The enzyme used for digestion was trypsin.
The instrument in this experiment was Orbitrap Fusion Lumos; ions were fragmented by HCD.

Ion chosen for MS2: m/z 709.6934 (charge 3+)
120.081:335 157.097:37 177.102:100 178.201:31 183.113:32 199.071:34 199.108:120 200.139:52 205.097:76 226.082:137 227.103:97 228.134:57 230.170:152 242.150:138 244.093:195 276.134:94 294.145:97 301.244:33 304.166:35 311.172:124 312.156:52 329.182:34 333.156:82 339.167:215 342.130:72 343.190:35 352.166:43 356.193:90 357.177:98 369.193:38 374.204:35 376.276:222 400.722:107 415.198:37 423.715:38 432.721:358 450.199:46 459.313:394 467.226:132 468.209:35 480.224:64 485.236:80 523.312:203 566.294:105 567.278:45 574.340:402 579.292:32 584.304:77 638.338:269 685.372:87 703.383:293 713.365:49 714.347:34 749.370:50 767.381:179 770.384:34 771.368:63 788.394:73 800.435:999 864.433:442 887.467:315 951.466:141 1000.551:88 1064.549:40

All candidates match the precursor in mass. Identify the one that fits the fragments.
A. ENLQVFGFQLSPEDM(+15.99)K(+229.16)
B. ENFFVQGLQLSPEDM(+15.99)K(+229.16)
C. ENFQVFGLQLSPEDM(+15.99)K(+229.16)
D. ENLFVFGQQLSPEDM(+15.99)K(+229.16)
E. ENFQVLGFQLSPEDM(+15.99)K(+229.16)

A, that is, ENLQVFGFQLSPEDM(+15.99)K(+229.16).

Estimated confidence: very high
Assignments: 120.081 [imm F] | 177.102 [FG-CO internal] | 199.108 [PE-CO internal] | 200.139 [NL-CO internal] | 205.097 [FG internal] | 226.082 [b(2)-H2O] | 227.103 [PE internal] | 228.134 [NL internal] | 230.170 [intact tag] | 242.150 [LQ internal] | 244.093 [b(2)] | 276.134 [FQ internal] | 304.166 [VFG internal] | 329.182 [a(3)] | 333.156 [GFQ internal] | 339.167 [b(3)-H2O] | 342.130 [PED internal] | 352.166 [FGF internal] | 356.193 [NLQ internal] | 357.177 [b(3)] | 376.276 [y(1)] | 400.722 [y(5)-CH4SO^2+] | 423.715 [y(5)-H2O^2+] | 432.721 [y(5)^2+] | 459.313 [y(2)-CH4SO] | 467.226 [b(4)-H2O] | 468.209 [b(4)-NH3] | 480.224 [FGFQ internal] | 485.236 [b(4)] | 523.312 [y(2)] | 566.294 [b(5)-H2O] | 567.278 [b(5)-NH3] | 574.340 [y(3)-CH4SO] | 584.304 [b(5)] | 638.338 [y(3)] | 703.383 [y(4)-CH4SO] | 713.365 [b(6)-H2O] | 714.347 [b(6)-NH3] | 749.370 [y(4)-H2O] | 767.381 [y(4)] | 770.384 [b(7)-H2O] | 771.368 [b(7)-NH3] | 788.394 [b(7)] | 800.435 [y(5)-CH4SO] | 864.433 [y(5)] | 887.467 [y(6)-CH4SO] | 951.466 [y(6)] | 1000.551 [y(7)-CH4SO] | 1064.549 [y(7)]